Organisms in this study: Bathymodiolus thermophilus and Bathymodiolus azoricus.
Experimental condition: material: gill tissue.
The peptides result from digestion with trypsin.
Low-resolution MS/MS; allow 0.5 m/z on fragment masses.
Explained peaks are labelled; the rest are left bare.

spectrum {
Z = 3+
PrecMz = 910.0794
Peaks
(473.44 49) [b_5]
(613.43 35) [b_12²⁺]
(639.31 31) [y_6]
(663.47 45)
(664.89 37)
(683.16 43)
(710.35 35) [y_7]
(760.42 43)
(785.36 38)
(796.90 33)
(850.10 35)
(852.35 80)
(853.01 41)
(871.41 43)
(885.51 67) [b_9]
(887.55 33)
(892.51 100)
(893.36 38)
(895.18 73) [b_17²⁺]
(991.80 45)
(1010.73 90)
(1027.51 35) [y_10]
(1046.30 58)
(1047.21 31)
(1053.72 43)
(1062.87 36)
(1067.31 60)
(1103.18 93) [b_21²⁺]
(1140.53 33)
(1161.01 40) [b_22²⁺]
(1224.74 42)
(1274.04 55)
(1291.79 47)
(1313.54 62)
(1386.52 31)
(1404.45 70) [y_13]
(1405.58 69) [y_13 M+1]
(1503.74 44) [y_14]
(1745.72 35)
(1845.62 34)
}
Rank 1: TGDKAPMAIVQLVDFDSTEAN[Deamidated]DSTDS
Est. probability: 65%
Next best: TGDKAPMAIVQ[Deamidated]LVDFDSTEANDSTDS - 10%; none of these - 25%
The peaks do not settle the modification site.